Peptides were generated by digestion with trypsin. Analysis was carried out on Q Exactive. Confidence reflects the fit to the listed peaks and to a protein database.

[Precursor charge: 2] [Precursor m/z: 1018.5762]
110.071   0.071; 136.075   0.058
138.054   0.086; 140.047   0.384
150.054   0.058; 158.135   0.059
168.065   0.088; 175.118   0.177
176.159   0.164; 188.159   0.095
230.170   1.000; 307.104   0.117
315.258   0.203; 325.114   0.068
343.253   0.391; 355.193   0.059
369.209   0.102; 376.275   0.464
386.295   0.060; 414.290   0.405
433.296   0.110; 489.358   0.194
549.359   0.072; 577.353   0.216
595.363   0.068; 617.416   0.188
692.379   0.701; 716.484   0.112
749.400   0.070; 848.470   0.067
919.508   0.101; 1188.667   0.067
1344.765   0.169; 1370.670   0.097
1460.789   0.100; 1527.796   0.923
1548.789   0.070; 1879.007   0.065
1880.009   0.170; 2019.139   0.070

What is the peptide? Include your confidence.
[TMT6plex]-LAYN[Deamidated]GVAGNTEVQIK[TMT6plex] - almost certain, 99%

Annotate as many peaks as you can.
376.275 is y1, 489.358 is y2, 617.416 is y3, 716.484 is y4, 1188.667 is y9, 1344.765 is y11, 343.253 is b1, 414.290 is b2, 577.353 is b3, 692.379 is b4, 749.400 is b5, 848.470 is b6, 919.508 is b7, 315.258 is a1, 386.295 is a2, 549.359 is a3, 136.075 is immonium Y, 230.170 is whole tag

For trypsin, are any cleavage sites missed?
There are none.

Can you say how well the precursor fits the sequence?
By calculation the m/z is 1018.5751, which means an error of +1.1 ppm.

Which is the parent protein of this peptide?
Uncharacterized protein (NEMVEDRAFT_v1g243062, A7S5T7), residues 58 to 72.

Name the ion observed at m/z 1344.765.
For m/z 1344.765, the assignment is y11: the last 11 residues (GVAGNTEVQIK), charge 1+.